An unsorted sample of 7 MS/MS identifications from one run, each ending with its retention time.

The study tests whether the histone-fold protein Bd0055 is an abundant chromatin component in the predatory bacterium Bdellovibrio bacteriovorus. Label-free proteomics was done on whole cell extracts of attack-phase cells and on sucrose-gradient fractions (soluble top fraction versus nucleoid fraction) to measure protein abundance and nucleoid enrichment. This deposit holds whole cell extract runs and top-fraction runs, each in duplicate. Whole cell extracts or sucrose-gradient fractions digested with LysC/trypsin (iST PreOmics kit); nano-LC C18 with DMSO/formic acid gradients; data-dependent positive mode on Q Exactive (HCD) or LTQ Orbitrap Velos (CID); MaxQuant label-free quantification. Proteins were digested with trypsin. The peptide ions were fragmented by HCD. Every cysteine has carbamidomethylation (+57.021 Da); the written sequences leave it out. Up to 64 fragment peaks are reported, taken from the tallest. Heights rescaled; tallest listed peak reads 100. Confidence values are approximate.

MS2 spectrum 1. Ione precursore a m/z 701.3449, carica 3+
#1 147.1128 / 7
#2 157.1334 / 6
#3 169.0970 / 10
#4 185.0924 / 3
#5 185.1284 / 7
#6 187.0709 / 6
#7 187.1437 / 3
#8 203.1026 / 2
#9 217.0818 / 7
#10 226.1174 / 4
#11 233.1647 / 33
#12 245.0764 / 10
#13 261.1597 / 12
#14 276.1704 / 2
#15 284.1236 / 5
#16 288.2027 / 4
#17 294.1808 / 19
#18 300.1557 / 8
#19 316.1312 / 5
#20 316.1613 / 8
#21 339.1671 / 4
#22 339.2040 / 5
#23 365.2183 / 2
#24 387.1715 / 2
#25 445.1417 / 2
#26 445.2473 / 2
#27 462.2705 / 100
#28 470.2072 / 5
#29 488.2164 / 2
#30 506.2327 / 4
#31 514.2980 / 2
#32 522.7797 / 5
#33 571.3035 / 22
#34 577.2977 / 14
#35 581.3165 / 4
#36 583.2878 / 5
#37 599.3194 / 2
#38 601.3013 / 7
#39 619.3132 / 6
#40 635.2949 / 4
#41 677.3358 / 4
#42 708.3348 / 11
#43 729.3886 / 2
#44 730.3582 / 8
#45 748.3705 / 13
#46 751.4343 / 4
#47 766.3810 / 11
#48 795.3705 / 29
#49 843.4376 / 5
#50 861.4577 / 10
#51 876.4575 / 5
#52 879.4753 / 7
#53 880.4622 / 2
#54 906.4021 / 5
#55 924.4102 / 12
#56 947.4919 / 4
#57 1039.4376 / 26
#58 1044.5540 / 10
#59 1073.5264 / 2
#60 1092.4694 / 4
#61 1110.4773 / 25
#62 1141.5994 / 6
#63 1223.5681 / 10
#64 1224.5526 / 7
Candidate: FITTMTAILADESMDPAFK
Estimated confidence: almost certain
Ion assignments: 462.2705 is y4, 233.1647 is a2, 795.3705 is y7, 1039.4376 is y9, 1110.4773 is y10, 294.1808 is y2, 577.2977 is y5, 748.3705 is b7-18, 261.1597 is b2, 924.4102 is y8, 708.3348 is y6, 766.3810 is b7, 1223.5681 is y11, 245.0764 is internal DE, 169.0970 is internal PA, 861.4577 is b8-18, 300.1557 is internal LAD, 185.1284 is internal AI, 217.0818 is internal ES, 147.1128 is y1, 157.1334 is internal AI-28, 187.0709 is internal AD, 906.4021 is y8-18, 284.1236 is internal DPA, 677.3358 is b6-18, 1092.4694 is y10-18, 185.0924 is internal TT-18, 203.1026 is internal TT, 445.2473 is b4-18, 365.2183 is y3, 276.1704 is y2-18
RT (min): 134.1

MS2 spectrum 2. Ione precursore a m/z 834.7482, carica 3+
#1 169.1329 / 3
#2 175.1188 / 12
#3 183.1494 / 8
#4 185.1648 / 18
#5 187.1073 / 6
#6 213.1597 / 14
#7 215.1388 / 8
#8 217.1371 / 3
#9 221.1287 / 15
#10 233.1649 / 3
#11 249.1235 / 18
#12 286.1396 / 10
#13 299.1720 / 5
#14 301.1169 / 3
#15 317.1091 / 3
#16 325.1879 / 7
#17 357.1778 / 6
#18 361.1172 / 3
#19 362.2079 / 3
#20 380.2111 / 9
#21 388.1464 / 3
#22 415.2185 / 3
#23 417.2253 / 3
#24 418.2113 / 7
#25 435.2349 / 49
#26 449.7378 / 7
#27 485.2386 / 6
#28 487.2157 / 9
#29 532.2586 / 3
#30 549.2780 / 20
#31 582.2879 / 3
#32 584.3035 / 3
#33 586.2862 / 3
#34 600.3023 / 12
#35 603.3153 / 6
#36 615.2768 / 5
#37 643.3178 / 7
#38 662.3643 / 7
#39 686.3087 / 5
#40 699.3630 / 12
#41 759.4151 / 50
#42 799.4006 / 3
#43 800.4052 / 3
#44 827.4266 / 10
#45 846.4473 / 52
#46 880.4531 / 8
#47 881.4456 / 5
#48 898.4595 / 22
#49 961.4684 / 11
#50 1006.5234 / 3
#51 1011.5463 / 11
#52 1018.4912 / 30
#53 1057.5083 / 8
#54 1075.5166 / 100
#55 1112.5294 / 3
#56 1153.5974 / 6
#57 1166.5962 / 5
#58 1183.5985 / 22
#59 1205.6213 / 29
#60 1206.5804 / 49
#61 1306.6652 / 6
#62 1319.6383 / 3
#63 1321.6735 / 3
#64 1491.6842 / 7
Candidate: IVSDGQVQALGDLMGGDSPLNPYR
Estimated confidence: almost certain
Ion assignments: 1075.5166 is y10, 846.4473 is y7, 759.4151 is y6, 435.2349 is y3, 1018.4912 is y9, 1183.5985 is b12, 898.4595 is b9, 549.2780 is y4, 185.1648 is a2, 213.1597 is b2, 699.3630 is b7, 175.1188 is y1, 600.3023 is b6, 961.4684 is y8, 1011.5463 is b10, 827.4266 is b8, 286.1396 is internal LGD, 380.2111 is y6^2, 880.4531 is b9-18, 1057.5083 is y10-18, 418.2113 is y3-17, 662.3643 is y5, 325.1879 is internal PLN, 1491.6842 is y14, 357.1778 is internal ALGD, 187.1073 is internal VS, 299.1720 is internal VQA, 388.1464 is internal SDGQ, 1319.6383 is y12, 361.1172 is internal MGGD, 415.2185 is b4, 301.1169 is internal DGQ, 317.1091 is internal GGDS, 582.2879 is b6-18, 417.2253 is y3-18
RT (min): 132.2

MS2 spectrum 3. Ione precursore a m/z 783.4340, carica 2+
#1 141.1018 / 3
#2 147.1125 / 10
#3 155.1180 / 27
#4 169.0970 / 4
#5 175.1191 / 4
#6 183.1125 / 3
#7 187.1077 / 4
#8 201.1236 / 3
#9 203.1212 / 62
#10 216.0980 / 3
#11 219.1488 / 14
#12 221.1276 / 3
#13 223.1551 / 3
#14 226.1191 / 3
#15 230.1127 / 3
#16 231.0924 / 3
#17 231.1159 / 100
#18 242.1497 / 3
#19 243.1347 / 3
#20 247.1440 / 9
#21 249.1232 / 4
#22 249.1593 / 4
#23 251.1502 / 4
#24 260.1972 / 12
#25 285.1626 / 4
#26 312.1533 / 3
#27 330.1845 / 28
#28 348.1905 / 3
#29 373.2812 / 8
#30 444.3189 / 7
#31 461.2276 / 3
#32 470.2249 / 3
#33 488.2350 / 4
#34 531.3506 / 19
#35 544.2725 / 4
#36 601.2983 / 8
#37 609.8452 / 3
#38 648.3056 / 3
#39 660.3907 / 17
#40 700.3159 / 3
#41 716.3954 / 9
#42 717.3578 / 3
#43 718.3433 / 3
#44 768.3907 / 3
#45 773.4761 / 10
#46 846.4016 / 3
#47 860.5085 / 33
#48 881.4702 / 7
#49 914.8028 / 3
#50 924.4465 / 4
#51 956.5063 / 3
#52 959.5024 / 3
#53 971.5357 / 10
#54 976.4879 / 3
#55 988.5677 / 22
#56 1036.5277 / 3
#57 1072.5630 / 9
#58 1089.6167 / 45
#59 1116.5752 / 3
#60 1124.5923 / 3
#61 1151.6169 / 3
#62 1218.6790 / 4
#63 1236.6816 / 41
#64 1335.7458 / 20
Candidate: VMVFTQSLESAILK
Estimated confidence: almost certain
Ion assignments: 231.1159 is b2, 203.1212 is a2, 1089.6167 is y10, 1236.6816 is y11, 860.5085 is y8, 330.1845 is b3, 988.5677 is y9, 1335.7458 is y12, 531.3506 is y5, 660.3907 is y6, 219.1488 is internal VF-28, 260.1972 is y2, 147.1125 is y1, 773.4761 is y7, 971.5357 is y9-17, 247.1440 is internal VF, 373.2812 is y3, 444.3189 is y4, 249.1232 is internal FT, 1218.6790 is y11-18, 201.1236 is internal SL, 609.8452 is y11-18^2, 243.1347 is internal LE, 216.0980 is internal QS, 348.1905 is internal VFT, 230.1127 is internal TQ, 221.1276 is internal FT-28, 183.1125 is internal SL-18
RT (min): 127.8

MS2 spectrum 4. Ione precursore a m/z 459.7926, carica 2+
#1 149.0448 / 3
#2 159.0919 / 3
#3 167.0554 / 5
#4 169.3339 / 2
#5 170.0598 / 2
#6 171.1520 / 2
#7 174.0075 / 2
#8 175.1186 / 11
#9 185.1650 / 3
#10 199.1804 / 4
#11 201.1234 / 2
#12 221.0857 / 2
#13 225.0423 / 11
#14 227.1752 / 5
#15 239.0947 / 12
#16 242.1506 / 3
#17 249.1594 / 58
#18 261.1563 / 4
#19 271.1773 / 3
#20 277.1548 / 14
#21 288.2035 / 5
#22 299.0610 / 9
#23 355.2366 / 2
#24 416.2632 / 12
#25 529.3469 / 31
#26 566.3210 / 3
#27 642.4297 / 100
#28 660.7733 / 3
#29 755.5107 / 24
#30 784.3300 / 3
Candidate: YLLLQLR
Estimated confidence: almost certain
Ion assignments: 642.4297 is y5, 249.1594 is a2, 529.3469 is y4, 755.5107 is y6, 277.1548 is b2, 416.2632 is y3, 175.1186 is y1, 227.1752 is internal LL, 288.2035 is y2, 199.1804 is internal LL-28, 271.1773 is y2-17, 242.1506 is internal LQ, 355.2366 is internal LLQ
RT (min): 112.3

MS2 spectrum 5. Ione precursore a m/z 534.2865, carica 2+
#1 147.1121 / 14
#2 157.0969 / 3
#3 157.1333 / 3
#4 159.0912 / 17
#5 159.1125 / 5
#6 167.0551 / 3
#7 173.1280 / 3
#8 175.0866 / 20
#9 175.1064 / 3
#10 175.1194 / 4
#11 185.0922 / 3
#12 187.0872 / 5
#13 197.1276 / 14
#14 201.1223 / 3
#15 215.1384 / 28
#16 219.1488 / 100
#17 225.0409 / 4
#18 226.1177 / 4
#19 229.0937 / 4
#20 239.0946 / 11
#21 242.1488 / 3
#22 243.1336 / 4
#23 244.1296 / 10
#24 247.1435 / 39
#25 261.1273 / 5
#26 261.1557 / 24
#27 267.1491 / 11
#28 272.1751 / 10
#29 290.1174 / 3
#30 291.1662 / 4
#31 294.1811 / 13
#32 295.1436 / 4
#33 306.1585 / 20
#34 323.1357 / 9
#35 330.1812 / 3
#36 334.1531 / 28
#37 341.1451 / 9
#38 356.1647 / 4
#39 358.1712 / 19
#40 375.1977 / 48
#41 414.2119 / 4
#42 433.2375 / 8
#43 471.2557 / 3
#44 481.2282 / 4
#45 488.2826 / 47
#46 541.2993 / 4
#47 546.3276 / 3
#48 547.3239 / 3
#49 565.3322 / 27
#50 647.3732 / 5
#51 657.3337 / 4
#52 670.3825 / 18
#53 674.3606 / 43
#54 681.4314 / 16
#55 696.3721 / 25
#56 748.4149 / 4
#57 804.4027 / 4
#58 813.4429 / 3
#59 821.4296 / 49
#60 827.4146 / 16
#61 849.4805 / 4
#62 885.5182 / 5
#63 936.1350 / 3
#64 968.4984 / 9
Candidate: VFFWINNK
Estimated confidence: almost certain
Ion assignments: 219.1488 is a2, 821.4296 is y6, 375.1977 is y3, 488.2826 is y4, 674.3606 is y5, 247.1435 is b2, 334.1531 is internal FW, 261.1557 is y2, 306.1585 is internal FW-28, 358.1712 is y3-17, 159.0912 is W immonium, 147.1121 is y1, 267.1491 is internal FF-28, 244.1296 is y2-17, 968.4984 is y7, 804.4027 is y6-17, 414.2119 is internal WIN, 657.3337 is y5-17, 229.0937 is internal NN, 295.1436 is internal FF, 471.2557 is y4-17
RT (min): 118.4

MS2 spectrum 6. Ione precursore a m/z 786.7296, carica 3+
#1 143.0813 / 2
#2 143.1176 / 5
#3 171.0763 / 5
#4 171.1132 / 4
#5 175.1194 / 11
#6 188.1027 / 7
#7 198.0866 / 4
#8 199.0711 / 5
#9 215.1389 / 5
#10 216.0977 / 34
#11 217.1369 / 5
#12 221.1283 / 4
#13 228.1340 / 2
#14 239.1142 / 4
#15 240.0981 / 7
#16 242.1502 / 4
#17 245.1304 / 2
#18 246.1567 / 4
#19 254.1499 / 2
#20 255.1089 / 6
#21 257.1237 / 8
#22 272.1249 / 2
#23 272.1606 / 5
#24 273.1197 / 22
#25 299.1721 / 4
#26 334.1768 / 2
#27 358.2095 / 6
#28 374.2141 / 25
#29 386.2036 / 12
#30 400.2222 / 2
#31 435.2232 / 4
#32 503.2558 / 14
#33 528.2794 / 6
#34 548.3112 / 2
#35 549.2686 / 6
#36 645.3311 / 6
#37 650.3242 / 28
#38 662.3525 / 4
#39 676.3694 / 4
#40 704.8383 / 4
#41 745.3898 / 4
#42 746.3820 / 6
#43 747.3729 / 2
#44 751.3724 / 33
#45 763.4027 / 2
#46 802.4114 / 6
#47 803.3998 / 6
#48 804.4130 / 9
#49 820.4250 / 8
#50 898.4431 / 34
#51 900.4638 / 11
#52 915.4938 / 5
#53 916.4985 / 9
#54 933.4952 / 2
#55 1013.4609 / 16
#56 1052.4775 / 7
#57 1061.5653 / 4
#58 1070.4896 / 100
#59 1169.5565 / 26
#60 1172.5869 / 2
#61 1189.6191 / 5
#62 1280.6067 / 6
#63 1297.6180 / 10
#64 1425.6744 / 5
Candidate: NTGIYLTGLQQVGDFTFEGAAR
Estimated confidence: almost certain
Ion assignments: 1070.4896 is y10, 216.0977 is b2, 898.4431 is y8, 751.3724 is y7, 650.3242 is y6, 1169.5565 is y11, 374.2141 is y4, 273.1197 is b3, 1013.4609 is y9, 503.2558 is y5, 386.2036 is b4, 175.1194 is y1, 1297.6180 is y12, 820.4250 is b8, 257.1237 is internal QQ, 1052.4775 is y10-18, 188.1027 is a2, 358.2095 is a4, 803.3998 is b8-17, 802.4114 is b8-18, 645.3311 is b6-17, 1280.6067 is y12-17, 549.2686 is b5, 255.1089 is b3-18, 915.4938 is b9-18, 272.1606 is internal TGI, 1425.6744 is y13, 199.0711 is b2-17, 1189.6191 is b11, 143.1176 is internal GI-28, 215.1389 is internal LT, 299.1721 is internal GLQ, 242.1502 is internal LQ, 246.1567 is y2, 435.2232 is internal TGIY, 745.3898 is b7-18, 198.0866 is b2-18, 171.1132 is internal GI, 662.3525 is b6, 1061.5653 is b10, 272.1249 is internal VGD, 143.0813 is internal AA, 334.1768 is internal GIY, 763.4027 is b7, 228.1340 is internal QV, 1172.5869 is b11-17, 933.4952 is b9, 400.2222 is internal TGLQ, 254.1499 is internal TGI-18
RT (min): 131.8

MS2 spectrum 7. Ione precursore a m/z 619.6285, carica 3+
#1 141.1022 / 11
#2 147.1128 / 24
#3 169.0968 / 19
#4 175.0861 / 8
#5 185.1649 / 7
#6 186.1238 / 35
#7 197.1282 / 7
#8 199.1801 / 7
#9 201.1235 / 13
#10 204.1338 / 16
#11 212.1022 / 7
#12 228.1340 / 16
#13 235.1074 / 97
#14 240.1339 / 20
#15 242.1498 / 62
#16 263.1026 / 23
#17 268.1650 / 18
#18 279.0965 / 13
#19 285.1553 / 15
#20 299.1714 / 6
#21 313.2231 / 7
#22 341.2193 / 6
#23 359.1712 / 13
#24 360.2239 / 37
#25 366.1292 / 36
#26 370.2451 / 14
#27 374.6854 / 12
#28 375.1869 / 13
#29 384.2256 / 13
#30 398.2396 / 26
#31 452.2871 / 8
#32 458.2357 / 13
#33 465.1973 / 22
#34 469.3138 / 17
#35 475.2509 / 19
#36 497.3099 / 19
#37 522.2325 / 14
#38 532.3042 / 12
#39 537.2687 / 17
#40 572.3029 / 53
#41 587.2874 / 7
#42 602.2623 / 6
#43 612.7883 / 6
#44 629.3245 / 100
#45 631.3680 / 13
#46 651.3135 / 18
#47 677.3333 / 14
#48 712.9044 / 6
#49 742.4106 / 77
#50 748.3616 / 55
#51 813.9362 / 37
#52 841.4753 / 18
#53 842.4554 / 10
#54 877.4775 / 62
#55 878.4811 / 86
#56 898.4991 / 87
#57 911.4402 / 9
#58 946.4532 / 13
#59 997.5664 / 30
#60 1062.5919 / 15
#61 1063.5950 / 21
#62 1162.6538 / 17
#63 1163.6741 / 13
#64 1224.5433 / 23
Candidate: DFLEKPSEYPNFQDK
Estimated confidence: almost certain
Ion assignments: 235.1074 is a2, 748.3616 is y6, 147.1128 is y1, 263.1026 is b2, 1224.5433 is y10, 651.3135 is y5, 537.2687 is y4, 946.4532 is b8, 374.6854 is y6^2, 911.4402 is y7, 612.7883 is y10^2
RT (min): 98.5